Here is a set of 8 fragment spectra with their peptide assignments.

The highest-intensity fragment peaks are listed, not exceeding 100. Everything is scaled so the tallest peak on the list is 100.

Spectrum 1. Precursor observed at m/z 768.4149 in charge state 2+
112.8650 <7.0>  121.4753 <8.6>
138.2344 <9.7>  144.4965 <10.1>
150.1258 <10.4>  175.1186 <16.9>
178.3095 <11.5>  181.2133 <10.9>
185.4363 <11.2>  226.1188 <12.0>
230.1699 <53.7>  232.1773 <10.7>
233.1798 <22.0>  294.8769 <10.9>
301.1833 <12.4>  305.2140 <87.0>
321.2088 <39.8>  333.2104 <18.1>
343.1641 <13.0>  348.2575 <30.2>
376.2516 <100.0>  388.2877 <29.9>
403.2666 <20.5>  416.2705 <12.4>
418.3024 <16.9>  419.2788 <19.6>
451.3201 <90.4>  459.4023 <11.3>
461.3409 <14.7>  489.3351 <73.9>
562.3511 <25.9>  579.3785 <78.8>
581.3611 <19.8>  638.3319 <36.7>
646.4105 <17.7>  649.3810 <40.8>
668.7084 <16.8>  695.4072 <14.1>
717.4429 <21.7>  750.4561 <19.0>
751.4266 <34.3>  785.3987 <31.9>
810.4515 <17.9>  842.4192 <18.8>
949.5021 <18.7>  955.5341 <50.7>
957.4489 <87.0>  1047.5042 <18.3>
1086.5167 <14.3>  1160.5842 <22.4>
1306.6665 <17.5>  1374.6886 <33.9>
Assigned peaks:
305.2140  whole tag
348.2575  a1+
376.2516  b1+
451.3201  y1+
461.3409  a2+
489.3351  b2+
562.3511  y2-NH3+
579.3785  y2+
638.3319  b3+
751.4266  y4+
785.3987  b4+
842.4192  b5+
957.4489  b6+
1160.5842  y7+
Rank 1: [+304.2071]-ALC[+45.9877]FGDQK[+304.2071] (confidence 0.90)

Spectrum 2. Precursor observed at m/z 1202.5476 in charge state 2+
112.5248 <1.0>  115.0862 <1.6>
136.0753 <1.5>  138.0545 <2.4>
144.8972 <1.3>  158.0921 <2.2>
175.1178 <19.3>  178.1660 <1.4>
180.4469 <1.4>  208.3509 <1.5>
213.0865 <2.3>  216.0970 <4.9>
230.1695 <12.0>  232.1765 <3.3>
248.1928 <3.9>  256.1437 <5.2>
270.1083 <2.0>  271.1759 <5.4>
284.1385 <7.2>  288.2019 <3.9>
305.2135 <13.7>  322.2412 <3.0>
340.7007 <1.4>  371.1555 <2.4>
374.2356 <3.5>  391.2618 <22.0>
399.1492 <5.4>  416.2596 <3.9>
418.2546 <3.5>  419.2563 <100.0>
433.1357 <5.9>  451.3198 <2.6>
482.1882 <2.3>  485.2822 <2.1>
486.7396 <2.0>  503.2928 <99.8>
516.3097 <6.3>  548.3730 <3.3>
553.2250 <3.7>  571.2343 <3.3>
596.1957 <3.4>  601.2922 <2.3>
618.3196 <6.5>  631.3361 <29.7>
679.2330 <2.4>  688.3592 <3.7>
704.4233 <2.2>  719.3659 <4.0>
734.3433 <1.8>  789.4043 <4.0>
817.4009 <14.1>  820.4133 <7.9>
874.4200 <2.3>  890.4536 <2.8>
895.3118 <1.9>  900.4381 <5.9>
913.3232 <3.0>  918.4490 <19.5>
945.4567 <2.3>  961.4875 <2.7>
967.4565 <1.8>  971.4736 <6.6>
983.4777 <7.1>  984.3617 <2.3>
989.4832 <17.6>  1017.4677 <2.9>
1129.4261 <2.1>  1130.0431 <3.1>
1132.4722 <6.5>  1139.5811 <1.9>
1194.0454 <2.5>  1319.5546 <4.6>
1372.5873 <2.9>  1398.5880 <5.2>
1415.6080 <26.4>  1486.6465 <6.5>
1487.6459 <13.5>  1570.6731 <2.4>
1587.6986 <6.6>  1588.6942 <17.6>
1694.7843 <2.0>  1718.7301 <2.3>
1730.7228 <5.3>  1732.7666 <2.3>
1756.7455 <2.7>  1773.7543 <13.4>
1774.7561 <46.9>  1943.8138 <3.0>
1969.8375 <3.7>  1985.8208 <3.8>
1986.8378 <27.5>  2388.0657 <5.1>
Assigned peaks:
136.0753  immonium Y
158.0921  y1-NH3+
175.1178  y1+
213.0865  internal PD
216.0970  internal SQ
256.1437  internal PW-CO
270.1083  internal PDG
271.1759  y2-NH3+
284.1385  internal PW
288.2019  y2+
305.2135  whole tag
391.2618  a1+
399.1492  internal PDGE
416.2596  y3+
419.2563  b1+
433.1357  internal PWC[+45.9877]
485.2822  y4-H2O+
503.2928  y4+
516.3097  b2+
571.2343  internal PDGETA
596.1957  internal PWC[+45.9877]Y
601.2922  y5-NH3+
618.3196  y5+
631.3361  b3+
688.3592  b4+
719.3659  y6+
789.4043  a5+
817.4009  b5+
820.4133  y7+
890.4536  a6+
900.4381  b6-H2O+
918.4490  b6+
961.4875  a7+
971.4736  b7-H2O+
983.4777  y8+
989.4832  b7+
1132.4722  y9+
1398.5880  y11-NH3+
1415.6080  y11+
1486.6465  y12+
1570.6731  y13-NH3+
1587.6986  y13+
1756.7455  y15-NH3+
1773.7543  y15+
1985.8208  y17+
Rank 1: [+304.2071]-NPDGETAPWC[+45.9877]YTTDSQLR (confidence 0.90)

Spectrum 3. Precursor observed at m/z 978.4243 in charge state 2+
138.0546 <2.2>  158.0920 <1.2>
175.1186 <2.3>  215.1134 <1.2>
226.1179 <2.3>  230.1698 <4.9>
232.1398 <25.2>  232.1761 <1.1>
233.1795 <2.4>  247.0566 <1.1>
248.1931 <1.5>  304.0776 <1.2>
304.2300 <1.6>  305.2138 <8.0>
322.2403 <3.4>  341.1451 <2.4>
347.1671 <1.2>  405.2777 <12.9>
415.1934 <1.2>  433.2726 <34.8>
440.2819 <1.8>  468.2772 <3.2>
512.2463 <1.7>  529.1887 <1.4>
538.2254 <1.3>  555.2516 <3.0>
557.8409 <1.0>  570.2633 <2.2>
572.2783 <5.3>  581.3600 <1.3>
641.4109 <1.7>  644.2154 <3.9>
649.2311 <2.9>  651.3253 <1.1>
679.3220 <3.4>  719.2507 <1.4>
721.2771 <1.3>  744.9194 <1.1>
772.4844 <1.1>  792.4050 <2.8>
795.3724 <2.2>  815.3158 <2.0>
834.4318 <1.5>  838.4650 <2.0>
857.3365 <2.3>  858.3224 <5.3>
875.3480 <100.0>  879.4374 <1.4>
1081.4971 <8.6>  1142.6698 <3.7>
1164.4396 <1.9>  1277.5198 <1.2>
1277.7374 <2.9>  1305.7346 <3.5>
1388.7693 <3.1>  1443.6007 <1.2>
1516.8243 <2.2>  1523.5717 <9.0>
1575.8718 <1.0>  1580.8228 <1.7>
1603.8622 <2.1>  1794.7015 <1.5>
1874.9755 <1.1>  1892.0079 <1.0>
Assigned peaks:
158.0920  y1-NH3+
175.1186  y1+
215.1134  y2-NH3+
226.1179  internal PQ
232.1398  y2+
247.0566  internal PC[+45.9877]
304.0776  internal PGC[+45.9877]
305.2138  whole tag
341.1451  internal PQD
347.1671  y3+
405.2777  a1+
433.2726  b1+
529.1887  internal PGC[+45.9877]PQ
555.2516  y5-NH3+
572.2783  y5+
644.2154  internal PGC[+45.9877]PQD
649.2311  internal PC[+45.9877]LSSD
651.3253  a3+
679.3220  b3+
721.2771  y6+
792.4050  b4+
857.3365  y8-H2O+
858.3224  y8-NH3+
875.3480  y8+
879.4374  b5+
1081.4971  b7+
1164.4396  y11+
1277.5198  y12+
1523.5717  y14+
Rank 1: [+304.2071]-QPC[+45.9877]LSSDPGC[+45.9877]PQDGR (confidence 0.90)

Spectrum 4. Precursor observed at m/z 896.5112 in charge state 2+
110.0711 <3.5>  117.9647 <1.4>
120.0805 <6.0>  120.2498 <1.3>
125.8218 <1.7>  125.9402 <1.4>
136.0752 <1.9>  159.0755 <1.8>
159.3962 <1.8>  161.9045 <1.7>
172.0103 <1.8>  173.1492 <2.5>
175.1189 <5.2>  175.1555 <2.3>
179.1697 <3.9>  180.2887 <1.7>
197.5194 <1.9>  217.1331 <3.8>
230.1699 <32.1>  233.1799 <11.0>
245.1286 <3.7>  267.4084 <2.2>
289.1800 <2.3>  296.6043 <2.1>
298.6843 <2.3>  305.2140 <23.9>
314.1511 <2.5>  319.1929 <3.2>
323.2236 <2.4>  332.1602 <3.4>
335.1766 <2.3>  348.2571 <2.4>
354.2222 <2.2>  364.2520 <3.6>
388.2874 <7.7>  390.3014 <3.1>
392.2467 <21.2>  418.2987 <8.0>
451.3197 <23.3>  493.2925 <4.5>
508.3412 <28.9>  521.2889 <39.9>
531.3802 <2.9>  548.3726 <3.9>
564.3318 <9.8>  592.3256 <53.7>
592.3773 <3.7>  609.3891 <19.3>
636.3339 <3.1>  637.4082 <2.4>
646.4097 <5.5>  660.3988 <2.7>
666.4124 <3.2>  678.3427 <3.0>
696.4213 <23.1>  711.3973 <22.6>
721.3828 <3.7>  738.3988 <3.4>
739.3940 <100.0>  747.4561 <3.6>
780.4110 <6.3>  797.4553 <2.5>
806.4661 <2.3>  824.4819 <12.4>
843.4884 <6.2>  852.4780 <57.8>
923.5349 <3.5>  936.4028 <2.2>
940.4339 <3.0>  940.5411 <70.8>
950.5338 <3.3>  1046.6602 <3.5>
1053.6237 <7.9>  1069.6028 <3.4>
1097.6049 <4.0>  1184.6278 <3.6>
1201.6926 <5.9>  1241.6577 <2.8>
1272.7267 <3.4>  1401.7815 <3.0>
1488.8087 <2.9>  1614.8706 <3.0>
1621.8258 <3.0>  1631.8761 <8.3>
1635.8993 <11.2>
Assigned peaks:
120.0805  immonium F
159.0755  internal TG
217.1331  internal PF-CO
245.1286  internal PF
305.2140  whole tag
314.1511  internal PFS-H2O
332.1602  internal PFS
364.2520  a1+
392.2467  b1+
451.3197  y1+
493.2925  a2+
508.3412  y2+
521.2889  b2+
564.3318  a3+
592.3256  b3+
609.3891  y3+
696.4213  y4+
711.3973  a4+
721.3828  b4-H2O+
739.3940  b4+
824.4819  a5+
843.4884  y5+
852.4780  b5+
940.5411  y6+
1053.6237  y7+
Rank 1: (tmtpro)-SEAFLPFSTGK(tmtpro) (confidence 0.99)

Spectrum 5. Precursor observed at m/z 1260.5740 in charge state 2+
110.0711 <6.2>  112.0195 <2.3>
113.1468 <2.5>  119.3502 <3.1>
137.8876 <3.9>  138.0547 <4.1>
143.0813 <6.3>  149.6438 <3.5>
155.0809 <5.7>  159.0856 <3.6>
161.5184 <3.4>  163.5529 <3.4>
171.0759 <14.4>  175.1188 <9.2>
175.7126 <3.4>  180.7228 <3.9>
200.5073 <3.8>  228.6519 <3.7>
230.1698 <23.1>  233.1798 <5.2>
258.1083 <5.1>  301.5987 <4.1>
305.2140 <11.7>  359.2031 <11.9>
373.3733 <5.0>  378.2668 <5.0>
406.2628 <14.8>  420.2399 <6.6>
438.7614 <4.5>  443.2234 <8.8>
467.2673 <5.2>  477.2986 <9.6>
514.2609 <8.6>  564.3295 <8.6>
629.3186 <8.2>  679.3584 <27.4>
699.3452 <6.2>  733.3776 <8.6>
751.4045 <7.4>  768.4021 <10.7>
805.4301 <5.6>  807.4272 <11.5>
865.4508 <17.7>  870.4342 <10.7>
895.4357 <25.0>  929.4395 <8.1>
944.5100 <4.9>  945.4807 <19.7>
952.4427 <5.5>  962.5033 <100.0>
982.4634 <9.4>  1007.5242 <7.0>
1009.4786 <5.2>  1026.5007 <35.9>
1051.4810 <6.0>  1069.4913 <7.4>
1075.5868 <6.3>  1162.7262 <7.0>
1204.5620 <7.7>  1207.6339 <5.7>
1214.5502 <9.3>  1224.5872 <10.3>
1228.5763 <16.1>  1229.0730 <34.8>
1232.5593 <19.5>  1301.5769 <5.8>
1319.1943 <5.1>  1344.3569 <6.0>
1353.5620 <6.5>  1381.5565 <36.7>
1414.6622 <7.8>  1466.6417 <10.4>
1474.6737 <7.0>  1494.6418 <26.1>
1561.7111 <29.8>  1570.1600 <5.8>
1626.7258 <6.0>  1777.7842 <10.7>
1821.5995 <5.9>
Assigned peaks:
175.1188  y1+
305.2140  whole tag
359.2031  y3+
378.2668  a1+
406.2628  b1+
443.2234  y4-NH3+
477.2986  b2+
564.3295  b3+
679.3584  b4+
768.4021  y8-CH4SO+
865.4508  y9-CH4SO+
895.4357  b6+
962.5033  y10-CH4SO+
982.4634  b7+
1009.4786  y10-NH3+
1026.5007  y10+
1051.4810  b8-H2O+
1069.4913  b8+
1075.5868  y11-CH4SO+
1204.5620  a9+
1214.5502  b9-H2O+
1224.5872  y12-CH4SO+
1228.5763  precursor-CH4SO++
1229.0730  precursor-CH4SO++ M+1
1232.5593  b9+
1353.5620  a10+
1381.5565  b10+
1466.6417  a11+
1474.6737  y14-CH4SO+
1494.6418  b11+
1561.7111  y15-CH4SO+
1777.7842  y17-CH4SO+
Rank 1: [+304.2071]-TASDTDSSYC[+45.9877]IPPPAGM[+15.9949]TPSR (confidence 0.90)

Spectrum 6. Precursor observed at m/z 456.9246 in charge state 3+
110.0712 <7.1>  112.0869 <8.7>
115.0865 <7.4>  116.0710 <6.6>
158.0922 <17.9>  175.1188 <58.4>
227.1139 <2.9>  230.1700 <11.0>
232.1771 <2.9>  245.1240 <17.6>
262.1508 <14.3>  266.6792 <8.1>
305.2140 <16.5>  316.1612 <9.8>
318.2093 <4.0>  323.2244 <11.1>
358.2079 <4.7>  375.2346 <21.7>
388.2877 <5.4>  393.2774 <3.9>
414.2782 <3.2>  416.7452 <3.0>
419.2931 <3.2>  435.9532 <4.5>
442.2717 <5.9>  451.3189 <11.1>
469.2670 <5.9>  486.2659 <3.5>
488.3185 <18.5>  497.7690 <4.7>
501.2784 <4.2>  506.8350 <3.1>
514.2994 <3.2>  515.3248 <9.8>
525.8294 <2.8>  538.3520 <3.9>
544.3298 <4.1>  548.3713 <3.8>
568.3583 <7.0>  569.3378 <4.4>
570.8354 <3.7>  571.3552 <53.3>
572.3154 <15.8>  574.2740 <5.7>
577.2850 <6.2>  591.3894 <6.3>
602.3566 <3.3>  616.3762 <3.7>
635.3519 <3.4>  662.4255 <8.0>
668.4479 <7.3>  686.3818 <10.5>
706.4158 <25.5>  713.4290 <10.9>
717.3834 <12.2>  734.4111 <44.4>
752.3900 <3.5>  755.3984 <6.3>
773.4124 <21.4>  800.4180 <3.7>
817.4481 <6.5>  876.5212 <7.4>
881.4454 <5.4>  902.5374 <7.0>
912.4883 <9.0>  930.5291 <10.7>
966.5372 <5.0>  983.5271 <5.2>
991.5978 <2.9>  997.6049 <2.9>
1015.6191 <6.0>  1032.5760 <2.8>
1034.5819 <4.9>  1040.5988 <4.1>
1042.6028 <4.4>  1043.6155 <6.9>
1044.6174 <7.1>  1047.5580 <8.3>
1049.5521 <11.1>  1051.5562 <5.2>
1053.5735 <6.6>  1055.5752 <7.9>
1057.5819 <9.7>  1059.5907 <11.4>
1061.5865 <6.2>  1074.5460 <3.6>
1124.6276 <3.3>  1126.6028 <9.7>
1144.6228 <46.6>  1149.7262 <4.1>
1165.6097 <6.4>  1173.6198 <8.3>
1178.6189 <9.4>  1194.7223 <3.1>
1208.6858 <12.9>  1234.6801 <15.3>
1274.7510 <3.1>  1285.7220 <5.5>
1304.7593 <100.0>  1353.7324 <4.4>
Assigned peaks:
112.0869  immonium R-NH3
158.0922  y1-NH3+
175.1188  y1+
245.1240  y2-NH3+
262.1508  y2+
266.6792  b2++
305.2140  whole tag
358.2079  y3-NH3+
375.2346  y3+
488.3185  y4+
497.7690  b6++
515.3248  b2-NH3+
571.3552  y5-CH4SO+
591.3894  a3+
602.3566  b3-NH3+
635.3519  y5+
686.3818  y6-CH4SO+
706.4158  a4+
717.3834  b4-NH3+
734.4111  b4+
773.4124  y7-CH4SO+
817.4481  b5-CH4SO+
881.4454  b5+
930.5291  b6-CH4SO+
1043.6155  b7-CH4SO+
1044.6174  b7-CH4SO+ M+1
Rank 1: (tmtpro)-ARSDM(ox)LLSR (confidence 0.99)

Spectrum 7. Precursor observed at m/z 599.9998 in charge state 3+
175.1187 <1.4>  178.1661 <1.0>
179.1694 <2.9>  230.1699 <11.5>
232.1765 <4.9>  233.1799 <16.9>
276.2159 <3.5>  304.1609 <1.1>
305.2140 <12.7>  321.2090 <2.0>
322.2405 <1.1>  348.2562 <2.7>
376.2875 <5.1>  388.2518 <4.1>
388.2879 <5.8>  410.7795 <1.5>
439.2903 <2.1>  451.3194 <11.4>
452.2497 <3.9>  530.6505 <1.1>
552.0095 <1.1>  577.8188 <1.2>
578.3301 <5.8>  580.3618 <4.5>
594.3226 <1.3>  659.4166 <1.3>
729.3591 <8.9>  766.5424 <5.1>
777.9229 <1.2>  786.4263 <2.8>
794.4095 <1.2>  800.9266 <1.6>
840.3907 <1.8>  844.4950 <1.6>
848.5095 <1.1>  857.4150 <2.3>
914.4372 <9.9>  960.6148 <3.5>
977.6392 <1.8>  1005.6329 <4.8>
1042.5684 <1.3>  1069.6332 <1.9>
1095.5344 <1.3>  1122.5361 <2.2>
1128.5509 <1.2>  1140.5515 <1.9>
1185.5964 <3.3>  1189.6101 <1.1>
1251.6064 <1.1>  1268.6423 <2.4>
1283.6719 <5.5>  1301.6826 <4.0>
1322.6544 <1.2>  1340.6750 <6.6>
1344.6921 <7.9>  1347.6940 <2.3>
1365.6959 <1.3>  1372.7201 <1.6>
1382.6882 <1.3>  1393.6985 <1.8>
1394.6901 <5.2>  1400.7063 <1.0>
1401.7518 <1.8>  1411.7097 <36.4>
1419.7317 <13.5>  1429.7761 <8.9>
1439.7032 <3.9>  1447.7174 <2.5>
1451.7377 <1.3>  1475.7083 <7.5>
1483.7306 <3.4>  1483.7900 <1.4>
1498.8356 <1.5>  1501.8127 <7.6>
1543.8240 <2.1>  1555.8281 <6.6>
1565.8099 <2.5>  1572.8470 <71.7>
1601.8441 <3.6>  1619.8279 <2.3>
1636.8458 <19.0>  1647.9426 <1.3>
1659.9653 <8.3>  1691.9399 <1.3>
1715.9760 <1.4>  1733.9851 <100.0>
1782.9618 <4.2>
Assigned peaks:
305.2140  whole tag
451.3194  y1+
452.2497  b1+
580.3618  y2+
594.3226  precursor-NH3+++
729.3591  y3+
840.3907  y4-NH3+
857.4150  y4+
914.4372  y5+
1005.6329  b4-CH4SO+
1069.6332  b4+
1283.6719  b6-CH4SO+
Rank 1: [+304.2071]-M[+15.9949]K[+304.2071]GQC[+45.9877]EK[+304.2071] (confidence 0.90)

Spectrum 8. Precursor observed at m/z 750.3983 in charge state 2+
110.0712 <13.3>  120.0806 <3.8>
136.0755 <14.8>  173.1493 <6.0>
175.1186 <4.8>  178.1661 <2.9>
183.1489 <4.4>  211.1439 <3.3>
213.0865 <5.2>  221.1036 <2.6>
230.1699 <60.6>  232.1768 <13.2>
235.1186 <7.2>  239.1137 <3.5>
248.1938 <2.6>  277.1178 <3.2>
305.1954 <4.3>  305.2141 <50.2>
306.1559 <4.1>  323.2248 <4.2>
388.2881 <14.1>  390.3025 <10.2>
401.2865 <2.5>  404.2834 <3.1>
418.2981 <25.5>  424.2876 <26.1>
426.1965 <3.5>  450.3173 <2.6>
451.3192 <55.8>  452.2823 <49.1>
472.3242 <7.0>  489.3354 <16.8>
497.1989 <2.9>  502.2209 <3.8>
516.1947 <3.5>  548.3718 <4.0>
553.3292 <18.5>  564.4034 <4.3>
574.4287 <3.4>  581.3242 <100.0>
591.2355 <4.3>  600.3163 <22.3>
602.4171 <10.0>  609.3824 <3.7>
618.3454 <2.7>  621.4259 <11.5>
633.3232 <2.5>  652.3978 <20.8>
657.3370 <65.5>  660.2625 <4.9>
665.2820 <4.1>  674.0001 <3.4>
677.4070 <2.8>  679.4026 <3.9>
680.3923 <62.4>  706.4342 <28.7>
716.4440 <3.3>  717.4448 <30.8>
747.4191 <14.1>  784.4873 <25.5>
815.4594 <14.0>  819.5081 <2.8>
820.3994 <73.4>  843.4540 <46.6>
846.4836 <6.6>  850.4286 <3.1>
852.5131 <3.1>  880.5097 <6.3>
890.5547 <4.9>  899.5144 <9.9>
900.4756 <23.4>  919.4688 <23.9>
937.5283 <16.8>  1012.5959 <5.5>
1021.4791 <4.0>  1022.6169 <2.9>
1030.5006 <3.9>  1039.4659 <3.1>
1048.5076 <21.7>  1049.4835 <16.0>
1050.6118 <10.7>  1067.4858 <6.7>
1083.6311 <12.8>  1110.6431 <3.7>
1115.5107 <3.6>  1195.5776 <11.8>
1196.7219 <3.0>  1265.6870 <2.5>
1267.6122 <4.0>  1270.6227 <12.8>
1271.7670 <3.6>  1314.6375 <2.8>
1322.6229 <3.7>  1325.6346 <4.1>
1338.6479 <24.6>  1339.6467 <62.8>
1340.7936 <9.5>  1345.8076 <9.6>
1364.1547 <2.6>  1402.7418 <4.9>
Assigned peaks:
120.0806  immonium F
136.0755  immonium Y
305.2141  whole tag
424.2876  a1+
451.3192  y1+
452.2823  b1+
553.3292  a2+
581.3242  b2+
600.3163  y2+
652.3978  a3+
657.3370  y3+
680.3923  b3+
815.4594  a4+
820.3994  y4+
843.4540  b4+
900.4756  b5+
919.4688  y5+
1030.5006  y6-H2O+
1048.5076  y6+
Rank 1: [+304.2071]-FEVYGC[+45.9877]K[+304.2071] (confidence 0.90)

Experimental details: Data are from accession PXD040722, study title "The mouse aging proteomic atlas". The sample was prepared from Mus musculus. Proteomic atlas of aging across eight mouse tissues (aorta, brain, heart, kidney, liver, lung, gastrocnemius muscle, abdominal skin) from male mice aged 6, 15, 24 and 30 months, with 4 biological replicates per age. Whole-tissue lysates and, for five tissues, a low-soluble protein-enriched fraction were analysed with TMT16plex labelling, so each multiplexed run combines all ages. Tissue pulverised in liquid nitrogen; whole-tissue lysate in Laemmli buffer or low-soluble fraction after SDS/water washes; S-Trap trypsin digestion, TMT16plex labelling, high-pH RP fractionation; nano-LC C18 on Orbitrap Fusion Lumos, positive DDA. Peptides were generated by digestion with trypsin. Instrument of acquisition: Orbitrap Fusion Lumos.